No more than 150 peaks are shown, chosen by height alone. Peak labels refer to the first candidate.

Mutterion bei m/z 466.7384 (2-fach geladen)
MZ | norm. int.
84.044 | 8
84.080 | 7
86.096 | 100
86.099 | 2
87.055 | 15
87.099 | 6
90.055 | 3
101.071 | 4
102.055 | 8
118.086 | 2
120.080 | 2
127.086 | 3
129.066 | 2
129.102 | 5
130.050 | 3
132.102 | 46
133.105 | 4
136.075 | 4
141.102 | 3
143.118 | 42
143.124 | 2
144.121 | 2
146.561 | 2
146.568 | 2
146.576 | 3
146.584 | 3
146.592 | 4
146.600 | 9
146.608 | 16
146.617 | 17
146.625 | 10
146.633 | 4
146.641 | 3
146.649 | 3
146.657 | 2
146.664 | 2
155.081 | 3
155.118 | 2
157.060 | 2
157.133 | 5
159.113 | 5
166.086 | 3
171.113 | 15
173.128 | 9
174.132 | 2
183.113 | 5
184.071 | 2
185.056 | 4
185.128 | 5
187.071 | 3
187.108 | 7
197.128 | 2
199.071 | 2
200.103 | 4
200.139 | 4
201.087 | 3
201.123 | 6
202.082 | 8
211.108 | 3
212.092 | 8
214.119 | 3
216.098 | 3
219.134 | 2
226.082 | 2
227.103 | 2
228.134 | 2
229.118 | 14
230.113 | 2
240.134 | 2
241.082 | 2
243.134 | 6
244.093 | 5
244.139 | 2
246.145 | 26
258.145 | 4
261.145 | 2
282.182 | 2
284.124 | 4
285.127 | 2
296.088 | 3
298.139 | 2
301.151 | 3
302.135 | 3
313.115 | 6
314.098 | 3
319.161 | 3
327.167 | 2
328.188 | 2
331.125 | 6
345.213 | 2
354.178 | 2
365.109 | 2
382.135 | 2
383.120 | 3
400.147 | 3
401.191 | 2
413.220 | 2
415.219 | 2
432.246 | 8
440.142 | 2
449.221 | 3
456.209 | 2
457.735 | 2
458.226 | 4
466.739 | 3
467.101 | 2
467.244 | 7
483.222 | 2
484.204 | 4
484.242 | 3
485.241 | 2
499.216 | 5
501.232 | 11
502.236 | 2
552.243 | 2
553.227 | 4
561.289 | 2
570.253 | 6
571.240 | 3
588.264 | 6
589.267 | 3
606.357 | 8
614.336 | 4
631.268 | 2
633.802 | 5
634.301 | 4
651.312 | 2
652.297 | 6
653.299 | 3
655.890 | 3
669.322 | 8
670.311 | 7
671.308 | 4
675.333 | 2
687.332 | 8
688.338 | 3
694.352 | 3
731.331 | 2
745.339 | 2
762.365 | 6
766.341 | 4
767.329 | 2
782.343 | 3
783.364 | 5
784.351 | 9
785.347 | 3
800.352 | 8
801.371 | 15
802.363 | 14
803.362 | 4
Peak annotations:
132.102: y1 +L
246.145: y2 +N
345.213: y3 +V
432.246: y4 +S
561.289: y5 +E
675.333: y6 +N
762.365: y7 +S
171.113: b2 +GL
258.145: b3 +S
501.232: b5 +NE
588.264: b6 +S
687.332: b7 +V
801.371: b8 +N
228.134: y2-H2O
229.118: y2-NH3
328.188: y3-NH3
415.219: y4-NH3
745.339: y7-NH3
240.134: b3-H2O
354.178: b4-H2O
483.222: b5-H2O
484.204: b5-NH3
570.253: b6-H2O
571.240: b6-NH3
669.322: b7-H2O
670.311: b7-NH3
783.364: b8-H2O
784.351: b8-NH3
143.118: a2
457.735: precursor-H2O(2+)
458.226: precursor-NH3(2+)
466.739: precursor(2+)
159.113: SV-CO internal
173.128: LS-CO internal
183.113: LS-H2O internal
184.071: SN-H2O internal
187.108: SV internal
201.123: LS internal
202.082: SN internal
214.119: VN internal
216.098: NE-CO internal
226.082: NE-H2O internal
244.093: NE internal
301.151: SVN internal
313.115: SNE-H2O internal
331.125: SNE internal
84.044: imm. E-H2O
86.096: imm. L/I
87.055: imm. N
102.055: imm. E
87.099: imm. L/I isotope
133.105: y1 isotope
144.121: a2 isotope
174.132: LS-CO internal isotope
502.236: b5 isotope
589.267: b6 isotope
671.308: b7-NH3 isotope
688.338: b7 isotope
Top candidate: GLSNESVNL
Certainty: confident
PTMs: none; Formula: C38H65N11O16; Theoretical neutral mass: 931.4611 Da; Mass error: +1.3 ppm; Bond coverage: 7 of 8; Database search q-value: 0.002; Taxon: Homo sapiens; Neutral mass: 931.462 Da; Residues whose order the peaks leave open: G1-L2

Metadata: Source organism: Homo sapiens. Sample details: run type: fraction series; strain: SK-N-MC expressing HLA-A*02:01; material: cells; health: Ewing sarcoma; treatment: interferon gamma; dose: 100 IU/mL; time: 24 h; extract: HLA class I peptides (bb7.2 immunoprecipitation); fraction: 6. The workflow contained no protease digestion step. Acquired on Orbitrap Fusion with HCD.